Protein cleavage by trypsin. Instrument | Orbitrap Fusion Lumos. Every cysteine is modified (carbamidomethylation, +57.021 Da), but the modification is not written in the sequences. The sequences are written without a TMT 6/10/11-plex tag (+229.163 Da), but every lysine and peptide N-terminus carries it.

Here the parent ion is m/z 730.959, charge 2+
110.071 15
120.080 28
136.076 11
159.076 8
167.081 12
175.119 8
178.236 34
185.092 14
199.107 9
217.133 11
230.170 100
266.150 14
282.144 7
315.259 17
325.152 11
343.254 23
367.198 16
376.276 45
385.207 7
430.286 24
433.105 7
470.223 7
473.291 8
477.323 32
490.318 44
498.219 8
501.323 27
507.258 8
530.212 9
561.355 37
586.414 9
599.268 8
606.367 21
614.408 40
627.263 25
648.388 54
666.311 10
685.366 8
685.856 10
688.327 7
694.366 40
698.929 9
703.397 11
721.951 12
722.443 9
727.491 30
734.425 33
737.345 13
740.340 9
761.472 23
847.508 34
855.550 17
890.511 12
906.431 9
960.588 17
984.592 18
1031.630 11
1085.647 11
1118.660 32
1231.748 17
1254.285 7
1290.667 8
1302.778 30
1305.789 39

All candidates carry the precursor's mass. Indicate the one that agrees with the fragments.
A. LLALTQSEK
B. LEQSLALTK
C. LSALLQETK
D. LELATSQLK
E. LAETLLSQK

C. Matched b and y ions per candidate: 4 for A, 6 for B, 16 for C, 4 for D and 4 for E.

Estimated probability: 0.99
Ions assigned: {"230.17": "cleaved tag", "315.26": "a1+", "343.25": "b1+", "376.28": "y1+", "430.29": "b2+", "477.32": "y2+", "501.32": "b3+", "586.41": "a4+", "606.37": "y3+", "614.41": "b4+", "721.95": "precursor-H2O++", "722.44": "precursor-NH3++", "727.49": "b5+", "734.43": "y4+", "847.51": "y5+", "855.55": "b6+", "960.59": "y6+", "984.59": "b7+", "1031.63": "y7+", "1085.65": "b8+", "1118.66": "y8+"}